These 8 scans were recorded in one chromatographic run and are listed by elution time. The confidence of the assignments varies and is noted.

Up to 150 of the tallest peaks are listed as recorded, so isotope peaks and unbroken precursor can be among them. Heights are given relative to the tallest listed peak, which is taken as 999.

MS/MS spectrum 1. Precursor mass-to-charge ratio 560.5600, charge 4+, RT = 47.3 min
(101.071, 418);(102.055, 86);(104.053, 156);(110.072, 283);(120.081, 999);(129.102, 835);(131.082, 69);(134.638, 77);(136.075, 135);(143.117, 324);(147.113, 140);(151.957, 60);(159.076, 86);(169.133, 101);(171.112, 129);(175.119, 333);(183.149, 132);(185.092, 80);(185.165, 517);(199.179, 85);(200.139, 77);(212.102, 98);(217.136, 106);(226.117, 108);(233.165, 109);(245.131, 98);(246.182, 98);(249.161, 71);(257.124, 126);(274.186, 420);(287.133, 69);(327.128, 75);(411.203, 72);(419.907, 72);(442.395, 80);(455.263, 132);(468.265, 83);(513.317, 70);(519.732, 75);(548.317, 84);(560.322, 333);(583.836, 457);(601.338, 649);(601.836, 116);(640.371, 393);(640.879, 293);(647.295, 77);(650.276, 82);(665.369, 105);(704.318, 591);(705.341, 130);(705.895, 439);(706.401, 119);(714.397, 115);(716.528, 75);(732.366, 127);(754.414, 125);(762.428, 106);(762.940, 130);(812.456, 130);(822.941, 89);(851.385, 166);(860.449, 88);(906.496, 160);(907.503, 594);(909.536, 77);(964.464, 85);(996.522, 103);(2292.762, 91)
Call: ASQAGQTALMLAVSHGRVDVVK picked at isotope +1 - highly likely, 90%
Explained peaks:
| m/z | ion |
|---|---|
| 101.071 | Q immonium |
| 104.053 | M immonium |
| 110.072 | H immonium |
| 129.102 | y1-H2O |
| 131.082 | a2 |
| 147.113 | y1 |
| 159.076 | b2 |
| 246.182 | y2 |
| 257.124 | QAG internal |
| 287.133 | b3 |
| 455.263 | y8++ |
| 548.317 | y10++ |
| 583.836 | y11++ |
| 640.371 | y12++ |
| 640.879 | y12++ M+1 |
| 705.895 | y13++ |
| 706.401 | y13++ M+1 |
| 762.428 | y14++ |
| 909.536 | y8 |

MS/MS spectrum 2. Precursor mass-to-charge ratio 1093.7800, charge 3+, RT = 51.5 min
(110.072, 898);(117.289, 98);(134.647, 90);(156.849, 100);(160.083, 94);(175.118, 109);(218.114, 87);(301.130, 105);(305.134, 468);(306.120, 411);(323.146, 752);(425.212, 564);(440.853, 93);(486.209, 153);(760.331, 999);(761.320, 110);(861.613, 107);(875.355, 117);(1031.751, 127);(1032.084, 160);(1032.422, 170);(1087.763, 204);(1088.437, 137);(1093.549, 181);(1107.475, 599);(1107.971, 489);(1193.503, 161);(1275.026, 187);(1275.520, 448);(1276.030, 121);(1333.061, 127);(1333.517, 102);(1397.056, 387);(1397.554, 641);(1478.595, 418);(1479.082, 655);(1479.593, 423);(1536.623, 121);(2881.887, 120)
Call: ANHYEDYGDYWRGDYEVNGVDGYDYSR picked at isotope +1 - highly likely, 90%
Explained peaks:
| m/z | ion |
|---|---|
| 110.072 | H immonium |
| 175.118 | y1 |
| 301.130 | HY internal |
| 305.134 | b3-H2O |
| 306.120 | b3-NH3 |
| 323.146 | b3 |
| 425.212 | y3 |
| 486.209 | b4 |
| 760.331 | y6 |
| 875.355 | y7 |
| 1031.751 | y25+++ |
| 1032.084 | y25+++ M+1 |
| 1032.422 | y25+++ M+2 |
| 1087.763 | precursor-NH3+++ |
| 1107.475 | y18++ |
| 1107.971 | y18++ M+1 |
| 1193.503 | y20++ |
| 1275.026 | y21++ |
| 1275.520 | y21++ M+1 |
| 1276.030 | y21++ M+2 |
| 1397.056 | y23++ |
| 1397.554 | y23++ M+1 |
| 1478.595 | y24++ |

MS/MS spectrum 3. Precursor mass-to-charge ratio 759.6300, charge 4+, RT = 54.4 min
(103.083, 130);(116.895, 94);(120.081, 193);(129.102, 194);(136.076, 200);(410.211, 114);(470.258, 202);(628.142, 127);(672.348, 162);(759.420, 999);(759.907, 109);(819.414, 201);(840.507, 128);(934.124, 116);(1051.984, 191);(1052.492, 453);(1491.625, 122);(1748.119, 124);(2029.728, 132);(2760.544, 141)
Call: GRPITM[Oxidation]FIPSDVDNYDDIRTELPPEK picked at isotope +1 - about even, 40% or GRP[Oxidation]ITMFIPSDVDNYDDIRTELPPEK picked at isotope +1 - less likely, 15% or anything else - about even, 45%
These differ only in where the modification sits.
Explained peaks (first sequence):
| m/z | ion |
|---|---|
| 120.081 | F immonium |
| 129.102 | y1-H2O |
| 136.076 | Y immonium |
| 410.211 | b7++ |
| 470.258 | y4 |
| 672.348 | b6 |
| 819.414 | b7 |
| 1051.984 | y18++ |
| 1052.492 | y18++ M+1 |

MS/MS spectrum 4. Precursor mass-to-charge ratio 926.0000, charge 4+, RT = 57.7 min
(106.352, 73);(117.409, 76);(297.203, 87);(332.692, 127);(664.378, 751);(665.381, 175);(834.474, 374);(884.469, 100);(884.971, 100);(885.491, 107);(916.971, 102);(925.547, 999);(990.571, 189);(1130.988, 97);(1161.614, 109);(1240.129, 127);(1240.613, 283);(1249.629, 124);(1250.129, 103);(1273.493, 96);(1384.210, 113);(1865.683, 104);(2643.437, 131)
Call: RRLEDQAATPTGLGSLTPSAAGSTASLVGVGLPPPTPR picked at isotope +2 - about even, 50% or RRLEDQ[Deamidated]AATPTGLGSLTPSAAGSTASLVGVGLPPPTPR picked at isotope +1 - less likely, 5% or anything else - about even, 45%
Either deamidation, or the instrument picked a heavier isotope.
Explained peaks (first sequence):
| m/z | ion |
|---|---|
| 332.692 | y6++ |
| 664.378 | y6 |
| 665.381 | y6 M+1 |
| 834.474 | y8 |
| 884.469 | b17++ |
| 884.971 | b17++ M+1 |
| 990.571 | y10 |
| 1240.129 | b26-H2O++ |
| 1240.613 | b26-NH3++ |

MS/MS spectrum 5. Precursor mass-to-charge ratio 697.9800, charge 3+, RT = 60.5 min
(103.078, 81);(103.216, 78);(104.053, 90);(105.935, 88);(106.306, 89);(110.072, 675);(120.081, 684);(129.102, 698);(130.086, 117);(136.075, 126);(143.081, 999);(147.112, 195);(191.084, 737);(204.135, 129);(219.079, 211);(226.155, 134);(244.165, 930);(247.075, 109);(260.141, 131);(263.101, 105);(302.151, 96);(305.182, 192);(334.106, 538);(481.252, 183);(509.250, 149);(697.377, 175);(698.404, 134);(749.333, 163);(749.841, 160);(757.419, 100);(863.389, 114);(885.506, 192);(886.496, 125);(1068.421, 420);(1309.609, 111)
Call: SMDFIGMIKEC[Carbamidomethyl]DESGFPK picked at isotope +1 - highly likely, 90%
Explained peaks:
| m/z | ion |
|---|---|
| 104.053 | M immonium |
| 120.081 | F immonium |
| 129.102 | y1-H2O |
| 130.086 | y1-NH3 |
| 147.112 | y1 |
| 191.084 | a2 |
| 219.079 | b2 |
| 226.155 | y2-H2O |
| 244.165 | y2 |
| 247.075 | MD internal |
| 263.101 | DF internal |
| 302.151 | IGM internal |
| 334.106 | b3 |
| 749.333 | y13++ |
| 749.841 | y13++ M+1 |
| 1068.421 | y9 |
| 1309.609 | y11 |

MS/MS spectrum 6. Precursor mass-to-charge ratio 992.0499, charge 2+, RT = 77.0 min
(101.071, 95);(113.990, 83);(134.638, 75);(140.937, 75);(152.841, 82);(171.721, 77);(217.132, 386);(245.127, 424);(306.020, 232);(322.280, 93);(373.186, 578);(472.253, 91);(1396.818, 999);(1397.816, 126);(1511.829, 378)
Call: [Delta:H(2)C(2)]-AFQVDPTSGSVTLGVLPLR - about even, 40% or anything else - about even, 60%
Explained peaks:
| m/z | ion |
|---|---|
| 101.071 | Q immonium |
| 217.132 | a2 |
| 245.127 | b2 |
| 373.186 | b3 |
| 472.253 | b4 |
| 1396.818 | y14 |
| 1397.816 | y14 M+1 |
| 1511.829 | y15 |

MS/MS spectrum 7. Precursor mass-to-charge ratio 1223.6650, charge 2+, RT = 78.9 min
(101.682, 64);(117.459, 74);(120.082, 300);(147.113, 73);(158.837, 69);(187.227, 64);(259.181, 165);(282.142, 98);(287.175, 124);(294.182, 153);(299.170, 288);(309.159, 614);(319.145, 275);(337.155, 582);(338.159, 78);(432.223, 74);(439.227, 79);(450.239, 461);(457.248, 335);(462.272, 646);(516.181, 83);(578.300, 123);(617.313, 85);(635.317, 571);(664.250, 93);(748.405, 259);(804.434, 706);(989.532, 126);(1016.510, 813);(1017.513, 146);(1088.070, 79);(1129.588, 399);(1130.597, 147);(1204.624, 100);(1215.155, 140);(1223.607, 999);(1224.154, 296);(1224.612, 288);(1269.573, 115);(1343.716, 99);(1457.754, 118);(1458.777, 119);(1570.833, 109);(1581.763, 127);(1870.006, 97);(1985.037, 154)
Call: [Acetyl]-FFLQGIQLNTILPDARDPAFK - highly likely, 90%
Mass error: +4.0 ppm
Explained peaks:
| m/z | ion |
|---|---|
| 120.082 | F immonium |
| 147.113 | y1 |
| 294.182 | y2 |
| 299.170 | LQG internal |
| 309.159 | a2 |
| 319.145 | b2-H2O |
| 337.155 | b2 |
| 338.159 | b2 M+1 |
| 432.223 | b3-H2O |
| 450.239 | b3 |
| 462.272 | y4 |
| 578.300 | b4 |
| 617.313 | b5-H2O |
| 635.317 | b5 |
| 748.405 | b6 |
| 804.434 | y7 |
| 989.532 | b8 |
| 1016.510 | y9 |
| 1017.513 | y9 M+1 |
| 1129.588 | y10 |
| 1130.597 | y10 M+1 |
| 1204.624 | b10 |
| 1215.155 | precursor-NH3++ |
| 1343.716 | y12 |
| 1457.754 | y13 |
| 1570.833 | y14 |
| 1870.006 | b16 |
| 1985.037 | b17 |

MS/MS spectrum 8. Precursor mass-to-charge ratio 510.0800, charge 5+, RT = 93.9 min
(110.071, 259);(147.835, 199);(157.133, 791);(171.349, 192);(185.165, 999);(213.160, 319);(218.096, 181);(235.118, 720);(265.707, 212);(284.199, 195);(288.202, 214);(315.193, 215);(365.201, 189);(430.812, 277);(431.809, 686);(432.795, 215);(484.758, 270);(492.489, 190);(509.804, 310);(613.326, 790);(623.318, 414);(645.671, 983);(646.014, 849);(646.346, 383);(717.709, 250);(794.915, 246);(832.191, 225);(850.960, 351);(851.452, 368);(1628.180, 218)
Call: LVAIVDPHIKVDSGYRVHEELR picked at isotope +1 - highly likely, 90%
Explained peaks:
| m/z | ion |
|---|---|
| 110.071 | H immonium |
| 185.165 | a2 |
| 213.160 | b2 |
| 235.118 | PH internal |
| 284.199 | b3 |
| 288.202 | y2 |
| 613.326 | y15+++ |
| 623.318 | y10++ |
| 645.671 | y16+++ |
| 850.960 | y14++ |

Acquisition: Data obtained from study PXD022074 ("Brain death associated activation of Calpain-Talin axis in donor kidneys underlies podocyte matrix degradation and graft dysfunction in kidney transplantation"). Organism(s): Homo sapiens. The study asks whether proteolytic degradation of podocyte cytoskeletal proteins in kidneys donated after brain death relates to post-transplant graft dysfunction. Pooled donor kidney biopsies from suboptimal and good outcome groups were separated by SDS-PAGE, and gel lanes were cut into slices for protein topography and migration analysis (PROTOMAP). Each pool was run in two aliquot lanes. Sample conditions: run type: fraction series; material: kidney cortex biopsy, pooled; fraction: gel slice 07. The proteins had been digested by trypsin. MS instrument: Q Exactive HF.